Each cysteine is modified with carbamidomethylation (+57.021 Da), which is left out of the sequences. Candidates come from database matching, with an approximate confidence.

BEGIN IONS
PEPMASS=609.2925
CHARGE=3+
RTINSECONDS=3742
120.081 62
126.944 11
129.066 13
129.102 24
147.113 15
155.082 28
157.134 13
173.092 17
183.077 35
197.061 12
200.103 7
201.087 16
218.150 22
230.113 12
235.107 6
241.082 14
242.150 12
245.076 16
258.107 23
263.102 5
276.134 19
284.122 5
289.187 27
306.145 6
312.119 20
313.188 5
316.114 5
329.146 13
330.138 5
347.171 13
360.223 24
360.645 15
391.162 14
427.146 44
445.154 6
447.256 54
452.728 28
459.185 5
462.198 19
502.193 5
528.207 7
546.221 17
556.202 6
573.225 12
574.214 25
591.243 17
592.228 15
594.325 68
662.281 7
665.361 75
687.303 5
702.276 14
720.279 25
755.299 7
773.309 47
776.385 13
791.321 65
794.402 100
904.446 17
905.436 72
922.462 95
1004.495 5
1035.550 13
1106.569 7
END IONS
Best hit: EAEDFQAIQEAFSAAAK
Probability: 0.99
Alternative assignments: none
Monoisotopic mass: 1824.8530 Da | Precursor mass error: +1.5 ppm | Backbone bonds with an ion: 14 of 16 | Observed mass: 1824.856 Da
Peak labels: 794.402 = y8; 922.462 = y9; 665.361 = y7; 905.436 = y9-NH3; 594.325 = y6; 791.321 = b7; 120.081 = imm(F); 447.256 = y5; 773.309 = b7-H2O; 427.146 = b4-H2O; 183.077 = b2-H2O; 452.728 = y9-H2O²⁺; 289.187 = y3; 574.214 = b5-H2O; 720.279 = b6; 360.223 = y4; 129.102 = y1-H2O; 258.107 = int(QE); 218.150 = y2; 312.119 = b3-H2O; 462.198 = int(DFQA); 276.134 = int(FQ); 904.446 = y9-H2O; 173.092 = a2; 201.087 = b2; 245.076 = int(ED); 147.113 = y1; 592.228 = b5; 702.276 = b6-H2O; 391.162 = int(DFQ); 776.385 = y8-H2O; 1035.550 = y10; 329.146 = int(QEA); 347.171 = int(FQA); 230.113 = int(SAA); 242.150 = int(IQ); 200.103 = int(QA); 306.145 = int(AFS); 235.107 = int(FS); 445.154 = b4; 316.114 = int(AED); 263.102 = int(DF); 313.188 = int(QAI)

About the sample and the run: The protein sample was treated with trypsin for digestion. Peptide fragmentation: HCD.